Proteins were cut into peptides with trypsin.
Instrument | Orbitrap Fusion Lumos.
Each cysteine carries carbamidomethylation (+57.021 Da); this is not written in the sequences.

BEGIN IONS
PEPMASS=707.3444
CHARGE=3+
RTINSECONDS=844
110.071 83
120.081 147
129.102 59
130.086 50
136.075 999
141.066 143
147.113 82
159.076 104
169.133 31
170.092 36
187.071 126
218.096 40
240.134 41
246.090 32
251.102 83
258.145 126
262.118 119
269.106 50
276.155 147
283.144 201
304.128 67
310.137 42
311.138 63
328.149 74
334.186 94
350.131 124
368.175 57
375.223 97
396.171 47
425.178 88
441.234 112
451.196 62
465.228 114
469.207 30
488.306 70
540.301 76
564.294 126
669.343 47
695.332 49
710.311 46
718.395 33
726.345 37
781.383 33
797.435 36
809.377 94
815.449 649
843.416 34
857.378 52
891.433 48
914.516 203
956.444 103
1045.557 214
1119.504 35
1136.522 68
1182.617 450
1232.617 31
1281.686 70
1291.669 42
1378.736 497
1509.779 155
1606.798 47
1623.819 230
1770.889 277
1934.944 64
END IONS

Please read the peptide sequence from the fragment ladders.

The precursor m/z of 707.3444 at charge 3+ translates to a neutral mass of 2119.011 Da.

y ladder, read from the C-terminal end, beginning with water plus a proton (19.018):
y1 147.113: +128.095 = K
y2 276.155: +129.042 = E
y3 375.223: +99.068 = V
y4 488.306: +113.083 = L/I
y6 718.395: +230.089 = maybe E + T, or M + V; order not shown
y7 815.449: +97.054 = P
y8 914.516: +99.067 = V
y9 1045.557: +131.041 = M
y10 1182.617: +137.060 = H
y11 1281.686: +99.069 = V
y12 1378.736: +97.050 = P
y13 1509.779: +131.043 = M
y14 1623.819: +114.040 = N
y15 1770.889: +147.070 = F
Step from the last y ion to MH+: 349.13 = maybe W + Y; order not shown

b series | from N-terminus | start H+ (1.007):
b? 187.071: +186.064 = maybe W, or A + D, or E + G; order not shown
b? 350.131: +163.060 = Y

Result: <186.064>YFNMPVHMVP<230.089>LVEK, incomplete where a mass is shown. L stands for leucine or isoleucine, which have the same mass.

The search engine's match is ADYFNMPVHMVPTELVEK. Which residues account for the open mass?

186.064 Da is AD, whose residues add up to 186.064.
230.089 Da is TE, whose residues add up to 230.090.
The whole peptide comes to 2119.012 Da, against 2119.011 measured.

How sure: near certain
Ions assigned: y1+ (147.113); y2+ (276.155); y3+ (375.223); y4+ (488.306); y6+ (718.395); y7+ (815.449); y8+ (914.516); y9+ (1045.557); y10+ (1182.617); y11+ (1281.686); y12+ (1378.736); y13+ (1509.779); y14+ (1623.819); y15+ (1770.889); b2+ (187.071); b3+ (350.131); y1-H2O+ (129.102); y1-NH3+ (130.086); y2-H2O+ (258.145); y7-H2O+ (797.435); y14-NH3+ (1606.798); a2+ (159.076); int(NM-CO) (218.096); int(NM) (246.090); int(FN) (262.118); int(HM) (269.106); int(YF-CO) (283.144); int(PTE-H2O) (310.137); int(YF) (311.138); int(PTE) (328.149); int(PVH) (334.186); int(VHM) (368.175); int(YFN) (425.178); int(PTEL) (441.234); int(MPVH) (465.228); int(PTELV) (540.301); int(PVHMV) (564.294); int(PTELVE) (669.343); H immonium (110.071); F immonium (120.081); Y immonium (136.075)